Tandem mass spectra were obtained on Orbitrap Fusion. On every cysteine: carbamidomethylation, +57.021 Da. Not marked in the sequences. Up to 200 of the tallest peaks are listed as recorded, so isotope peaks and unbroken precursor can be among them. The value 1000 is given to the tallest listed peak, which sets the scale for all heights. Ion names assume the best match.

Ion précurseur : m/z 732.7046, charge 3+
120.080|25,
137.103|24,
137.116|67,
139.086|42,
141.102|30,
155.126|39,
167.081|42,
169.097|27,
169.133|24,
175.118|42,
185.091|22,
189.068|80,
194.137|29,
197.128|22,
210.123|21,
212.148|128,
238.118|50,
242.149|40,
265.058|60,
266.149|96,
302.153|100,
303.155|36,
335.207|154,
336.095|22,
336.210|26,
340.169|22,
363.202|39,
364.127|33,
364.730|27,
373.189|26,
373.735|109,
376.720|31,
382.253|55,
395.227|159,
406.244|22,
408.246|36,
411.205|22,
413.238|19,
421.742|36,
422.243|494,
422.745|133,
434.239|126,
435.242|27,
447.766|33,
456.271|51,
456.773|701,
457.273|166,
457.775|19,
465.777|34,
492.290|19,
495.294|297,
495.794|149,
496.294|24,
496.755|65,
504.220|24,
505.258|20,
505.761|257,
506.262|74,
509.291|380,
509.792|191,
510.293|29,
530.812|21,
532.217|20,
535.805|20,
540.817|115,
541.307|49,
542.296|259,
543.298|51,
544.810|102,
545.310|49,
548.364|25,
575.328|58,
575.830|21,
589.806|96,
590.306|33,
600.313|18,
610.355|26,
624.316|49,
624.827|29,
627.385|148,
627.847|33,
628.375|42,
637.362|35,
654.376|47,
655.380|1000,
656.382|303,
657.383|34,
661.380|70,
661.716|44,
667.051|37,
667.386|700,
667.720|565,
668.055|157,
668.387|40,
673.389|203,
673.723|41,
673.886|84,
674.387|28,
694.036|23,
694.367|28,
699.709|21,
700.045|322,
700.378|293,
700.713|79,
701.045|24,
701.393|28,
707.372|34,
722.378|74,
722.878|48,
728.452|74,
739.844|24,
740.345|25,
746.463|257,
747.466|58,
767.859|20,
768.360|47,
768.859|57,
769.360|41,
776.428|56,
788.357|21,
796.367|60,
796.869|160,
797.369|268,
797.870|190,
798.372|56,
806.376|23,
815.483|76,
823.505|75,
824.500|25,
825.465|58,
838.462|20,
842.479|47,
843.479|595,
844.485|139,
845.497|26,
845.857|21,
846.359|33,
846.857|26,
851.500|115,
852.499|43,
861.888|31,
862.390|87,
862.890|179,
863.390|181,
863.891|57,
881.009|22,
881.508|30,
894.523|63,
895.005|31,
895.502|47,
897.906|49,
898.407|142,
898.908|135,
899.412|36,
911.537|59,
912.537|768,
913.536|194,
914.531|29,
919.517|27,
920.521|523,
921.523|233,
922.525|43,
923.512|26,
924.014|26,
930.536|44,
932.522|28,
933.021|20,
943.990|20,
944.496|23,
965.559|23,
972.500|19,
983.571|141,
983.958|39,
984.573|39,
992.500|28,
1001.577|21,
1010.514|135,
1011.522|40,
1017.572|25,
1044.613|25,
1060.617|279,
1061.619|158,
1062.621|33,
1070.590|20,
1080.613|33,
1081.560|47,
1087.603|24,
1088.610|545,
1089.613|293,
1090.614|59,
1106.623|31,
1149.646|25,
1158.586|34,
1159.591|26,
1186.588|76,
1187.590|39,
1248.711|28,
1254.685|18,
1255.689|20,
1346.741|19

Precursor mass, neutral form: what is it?
2195.092 Da. Working: subtract the proton mass 1.00728 from the m/z, then multiply by 3.

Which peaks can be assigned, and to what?
155.126 is y_1 +K(+8), 212.148 is y_2 +G, 382.253 is y_4 +GI, 548.364 is y_5 +R(+10), 746.463 is y_7 +PT, 373.735 is y_7^2+, 1010.514 is y_9 +PS(ph), 505.761 is y_9^2+, 1081.560 is y_10 +A, 589.806 is y_11^2+ +P, 395.227 is b_3 +R(+10)ID, 542.296 is b_4 +F, 655.380 is b_5 +I, 376.720 is b_6^2+ +P, 851.500 is b_7 +V, 1186.588 is b_10 +S(ph)PA, 137.116 is y_1-H2O, 194.137 is y_2-H2O, 728.452 is y_7-H2O, 364.730 is y_7-H2O^2+, 815.483 is y_8-H3PO4, 408.246 is y_8-H3PO4^2+, 912.537 is y_9-H3PO4, 992.500 is y_9-H2O, 456.773 is y_9-H3PO4^2+, 496.755 is y_9-H2O^2+, 983.571 is y_10-H3PO4, 492.290 is y_10-H3PO4^2+, 540.817 is y_11-H3PO4^2+, 624.316 is y_12-H3PO4^2+, 722.378 is y_14-H3PO4^2+, 920.521 is b_8-H3PO4, 1017.572 is b_9-H3PO4, 509.291 is b_9-H3PO4^2+, 1088.610 is b_10-H3PO4, 544.810 is b_10-H3PO4^2+, 943.990 is b_17-H3PO4^2+, 972.500 is b_18-H3PO4^2+, 627.385 is a_5, 823.505 is a_7, 1158.586 is a_10, 700.045 is precursor-H3PO4^3+, 141.102 is int PA-CO, 169.097 is int PA, 169.133 is int PV-CO, 197.128 is int PV, 265.058 is int S(ph)P, 266.149 is int PAP, 336.095 is int S(ph)PA, 364.127 is int PVS(ph), 422.243 is int PTR(+10)G, 457.273 is int FIPV, 532.217 is int S(ph)PTR(+10), 120.080 is immonium F, 506.262 is y_9^2+ 13C, 509.792 is b_9-H3PO4^2+ 13C, 510.293 is b_9-H3PO4^2+ 13C2, 543.298 is b_4 13C, 545.310 is b_10-H3PO4^2+ 13C, 590.306 is y_11^2+ 13C, 624.827 is y_12-H3PO4^2+ 13C, 656.382 is b_5 13C, 657.383 is b_5 13C2, 700.378 is precursor-H3PO4^3+ 13C, 700.713 is precursor-H3PO4^3+ 13C2, 701.045 is precursor-H3PO4^3+ 13C3, 722.878 is y_14-H3PO4^2+ 13C, 747.466 is y_7 13C, 824.500 is a_7 13C, 852.499 is b_7 13C, 913.536 is y_9-H3PO4 13C, 914.531 is y_9-H3PO4 13C2, 921.523 is b_8-H3PO4 13C, 922.525 is b_8-H3PO4 13C2, 944.496 is b_17-H3PO4^2+ 13C, 984.573 is y_10-H3PO4 13C, 1011.522 is y_9 13C, 1089.613 is b_10-H3PO4 13C, 1090.614 is b_10-H3PO4 13C2, 1159.591 is a_10 13C, 1187.590 is b_10 13C

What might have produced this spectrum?
R(+10)IDFIPVS(ph)PAPS(ph)PTR(+10)GIGK(+8)
Assignment confidence: 0.99
Could also be: -

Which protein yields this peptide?
PPP2R1A-PPP2R2A-interacting phosphatase regulator 1 (PABIR1, Q96E09), residues 136 to 154.

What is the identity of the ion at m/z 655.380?
The identity of the m/z 655.380 peak is b_5: the first 5 residues (RIDFI), charge 1+.